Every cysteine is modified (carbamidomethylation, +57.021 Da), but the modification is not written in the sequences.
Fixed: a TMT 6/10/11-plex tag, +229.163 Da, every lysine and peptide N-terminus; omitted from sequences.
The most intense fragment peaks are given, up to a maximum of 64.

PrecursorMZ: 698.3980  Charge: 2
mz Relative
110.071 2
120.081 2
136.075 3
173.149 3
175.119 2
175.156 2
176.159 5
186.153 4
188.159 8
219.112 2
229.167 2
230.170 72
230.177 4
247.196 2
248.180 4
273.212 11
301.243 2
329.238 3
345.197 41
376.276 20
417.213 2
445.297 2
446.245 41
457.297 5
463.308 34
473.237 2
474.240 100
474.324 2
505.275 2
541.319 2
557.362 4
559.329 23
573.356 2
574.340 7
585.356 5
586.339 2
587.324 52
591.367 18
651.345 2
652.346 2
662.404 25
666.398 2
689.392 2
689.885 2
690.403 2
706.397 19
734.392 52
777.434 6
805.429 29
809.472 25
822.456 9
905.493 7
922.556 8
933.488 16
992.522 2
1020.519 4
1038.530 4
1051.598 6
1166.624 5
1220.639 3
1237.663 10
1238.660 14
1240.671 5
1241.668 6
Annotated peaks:
| m/z | ion |
|---|---|
| 376.28 | y1 +K |
| 463.31 | y2 +S |
| 591.37 | y3 +Q |
| 662.40 | y4 +A |
| 809.47 | y5 +F |
| 922.56 | y6 +I |
| 1051.60 | y7 +E |
| 345.20 | b1 +D |
| 474.24 | b2 +E |
| 587.32 | b3 +I |
| 734.39 | b4 +F |
| 805.43 | b5 +A |
| 933.49 | b6 +Q |
| 1020.52 | b7 +S |
| 445.30 | y2-18 |
| 573.36 | y3-18 |
| 574.34 | y3-17 |
| 446.25 | a2 |
| 559.33 | a3 |
| 706.40 | a4 |
| 777.43 | a5 |
| 905.49 | a6 |
| 992.52 | a7 |
| 689.39 | precursor-18^2 |
| 689.89 | precursor-17^2 |
| 219.11 | FA internal |
| 120.08 | imm F |
| 230.17 | tag ion |
Ranked matches:
  DEIFAQSK	0.99
Modifications: only the fixed ones | Formula: C57[13C]8H104N12[15N]2O19 | Bond coverage: 7 of 7 | Measured neutral mass: 1394.781 Da | Residues whose order the peaks leave open: none

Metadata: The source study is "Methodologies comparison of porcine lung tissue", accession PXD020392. The sample was taken from Sus scrofa domesticus. Sample conditions: material: lung tissue; tmt mix: control and hydrogen sulfide inhalation lung samples; fraction: fraction 4. Protein cleavage by trypsin. The mass spectrometer used was Orbitrap Fusion Lumos, with HCD as the fragmentation method.